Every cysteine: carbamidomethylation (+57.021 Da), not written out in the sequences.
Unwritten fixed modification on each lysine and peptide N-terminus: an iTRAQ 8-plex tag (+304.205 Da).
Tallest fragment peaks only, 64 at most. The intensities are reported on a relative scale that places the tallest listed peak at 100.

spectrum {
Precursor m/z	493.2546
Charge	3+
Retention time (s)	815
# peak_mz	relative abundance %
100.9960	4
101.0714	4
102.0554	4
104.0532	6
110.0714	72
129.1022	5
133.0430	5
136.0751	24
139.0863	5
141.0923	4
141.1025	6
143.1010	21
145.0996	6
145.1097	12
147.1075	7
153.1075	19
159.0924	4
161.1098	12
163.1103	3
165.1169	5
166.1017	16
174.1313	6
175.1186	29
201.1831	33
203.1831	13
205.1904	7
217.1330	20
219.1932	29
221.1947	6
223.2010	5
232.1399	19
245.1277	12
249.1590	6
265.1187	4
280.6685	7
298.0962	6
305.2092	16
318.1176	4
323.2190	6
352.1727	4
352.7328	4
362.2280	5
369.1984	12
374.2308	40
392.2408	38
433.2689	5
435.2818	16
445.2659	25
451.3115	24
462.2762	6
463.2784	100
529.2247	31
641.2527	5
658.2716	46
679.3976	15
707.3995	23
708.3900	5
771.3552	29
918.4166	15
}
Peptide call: SAPFIECHGR [70%]; ASPFLECHGR [30%]
The fragments do not clearly separate these candidates.
Measured neutral mass: 1476.742 Da
Assignments under the best match: b2+ 463.2784; imm. H 110.0714; y5+ 658.2716; b1+ 392.2408; y4+ 529.2247; y1+ 175.1186; y6+ 771.3552; b2-H2O+ 445.2659; b4+ 707.3995; PF-CO internal 217.1330; y2+ 232.1399; a2+ 435.2818; cleaved tag 305.2092; y7+ 918.4166; y3+ 369.1984; PF internal 245.1277; CH internal 298.0962; y5-NH3+ 641.2527; imm. C(cam) 133.0430; y3-NH3+ 352.1727; y4++ 265.1187; imm. E 102.0554

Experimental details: For digestion, trypsin was used. Instrument of acquisition: Q Exactive.